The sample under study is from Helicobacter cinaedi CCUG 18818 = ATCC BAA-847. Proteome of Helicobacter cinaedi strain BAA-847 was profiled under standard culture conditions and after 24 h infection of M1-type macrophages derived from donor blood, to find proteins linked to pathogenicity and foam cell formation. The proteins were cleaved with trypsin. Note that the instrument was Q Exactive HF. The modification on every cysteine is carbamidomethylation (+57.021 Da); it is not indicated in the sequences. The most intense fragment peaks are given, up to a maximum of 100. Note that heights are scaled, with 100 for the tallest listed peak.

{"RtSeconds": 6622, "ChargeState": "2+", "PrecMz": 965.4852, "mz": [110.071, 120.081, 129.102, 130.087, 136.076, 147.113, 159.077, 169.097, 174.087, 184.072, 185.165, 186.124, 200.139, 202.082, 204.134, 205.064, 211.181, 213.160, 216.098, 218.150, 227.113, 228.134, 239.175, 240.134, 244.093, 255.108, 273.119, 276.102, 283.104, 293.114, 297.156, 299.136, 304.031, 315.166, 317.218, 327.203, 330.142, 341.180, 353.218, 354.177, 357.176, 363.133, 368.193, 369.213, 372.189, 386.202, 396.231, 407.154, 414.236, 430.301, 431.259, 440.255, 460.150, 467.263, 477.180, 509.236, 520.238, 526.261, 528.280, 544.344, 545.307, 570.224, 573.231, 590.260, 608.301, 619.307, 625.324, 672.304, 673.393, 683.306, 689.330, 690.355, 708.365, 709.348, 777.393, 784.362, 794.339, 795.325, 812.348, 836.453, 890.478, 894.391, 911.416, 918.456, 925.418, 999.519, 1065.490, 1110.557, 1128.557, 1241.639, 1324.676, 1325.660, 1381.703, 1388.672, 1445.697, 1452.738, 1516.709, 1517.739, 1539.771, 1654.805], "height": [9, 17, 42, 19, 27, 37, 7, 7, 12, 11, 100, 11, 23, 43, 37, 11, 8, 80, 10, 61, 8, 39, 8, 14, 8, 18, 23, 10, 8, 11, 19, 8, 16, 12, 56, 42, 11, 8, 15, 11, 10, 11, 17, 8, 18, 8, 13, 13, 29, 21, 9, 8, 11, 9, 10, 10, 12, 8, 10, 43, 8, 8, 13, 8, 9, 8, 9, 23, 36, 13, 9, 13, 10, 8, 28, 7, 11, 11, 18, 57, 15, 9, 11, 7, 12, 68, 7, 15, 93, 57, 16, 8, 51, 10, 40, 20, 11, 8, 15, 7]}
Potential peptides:
#1 VLNSAGM[Oxidation]IEYYENLVAK, probability 99%
Chemical formula: C86H136N20O28S
Precursor mass error: +0.2 ppm
Bond coverage: 15 of 16
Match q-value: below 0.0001
Source protein: Enolase (eno, A0AAI8MKV9)
Position in protein: 263-279
Protein's organism: Helicobacter cinaedi
Observed mass: 1928.956 Da
Peak annotations:
* 147.11 = y1
* 218.15 = y2
* 317.22 = y3
* 430.30 = y4
* 544.34 = y5
* 673.39 = y6
* 836.45 = y7
* 999.52 = y8
* 1128.56 = y9
* 1241.64 = y10
* 1388.67 = y11
* 1445.70 = y12
* 213.16 = b2
* 327.20 = b3
* 414.24 = b4
* 689.33 = b7
* 129.10 = y1-H2O
* 130.09 = y1-NH3
* 200.14 = y2-H2O
* 1110.56 = y9-H2O
* 1324.68 = y11-CH4SO
* 1381.70 = y12-CH4SO
* 1452.74 = y13-CH4SO
* 1539.77 = y14-CH4SO
* 467.26 = b5-H2O
* 672.30 = b7-NH3
* 185.17 = a2
* 159.08 = int SA
* 174.09 = int NS-CO
* 184.07 = int NS-H2O
* 202.08 = int NS
* 205.06 = int GM[Oxidation]
* 216.10 = int SAG
* 228.13 = int LN
* 244.09 = int EN
* 255.11 = int NSA-H2O
* 273.12 = int NSA
* 276.10 = int AGM[Oxidation]
* 293.11 = int EY
* 297.16 = int LNS-H2O
* 315.17 = int LNS
* 330.14 = int NSAG
* 357.18 = int ENL
* 363.13 = int SAGM[Oxidation]
* 386.20 = int LNSA
* 407.15 = int YEN
* 520.24 = int YENL
* 136.08 = imm Y